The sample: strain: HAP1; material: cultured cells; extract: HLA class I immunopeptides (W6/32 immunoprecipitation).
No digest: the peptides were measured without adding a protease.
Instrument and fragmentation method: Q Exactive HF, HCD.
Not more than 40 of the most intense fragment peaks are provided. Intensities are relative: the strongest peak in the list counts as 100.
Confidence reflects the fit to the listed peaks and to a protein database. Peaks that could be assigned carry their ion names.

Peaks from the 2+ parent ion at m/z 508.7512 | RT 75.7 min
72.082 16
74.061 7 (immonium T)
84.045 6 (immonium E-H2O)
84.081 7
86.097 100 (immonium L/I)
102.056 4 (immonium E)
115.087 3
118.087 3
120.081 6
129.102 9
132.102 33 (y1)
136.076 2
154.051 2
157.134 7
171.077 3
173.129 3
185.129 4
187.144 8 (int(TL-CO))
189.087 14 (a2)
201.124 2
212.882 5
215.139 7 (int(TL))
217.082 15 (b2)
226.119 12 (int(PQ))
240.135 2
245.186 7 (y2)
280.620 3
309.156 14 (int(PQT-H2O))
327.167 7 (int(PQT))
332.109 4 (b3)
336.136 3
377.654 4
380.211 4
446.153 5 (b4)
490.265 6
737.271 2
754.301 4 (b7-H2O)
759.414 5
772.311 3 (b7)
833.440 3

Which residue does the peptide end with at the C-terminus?
The residue is leucine or isoleucine (L/I).

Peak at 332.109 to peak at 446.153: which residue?
Here the gap is 114.044, a match for asparagine (N) with its residue mass of 114.043.

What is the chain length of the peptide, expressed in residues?
Residue count: 9.

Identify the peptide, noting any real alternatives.
SEDNPQTLL
P(correct): 99%

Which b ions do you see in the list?
b2, b3, b4 and b7.

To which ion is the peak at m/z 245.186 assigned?
mz=245.186; ion=y2; description=the last 2 residues (LL), charge 1+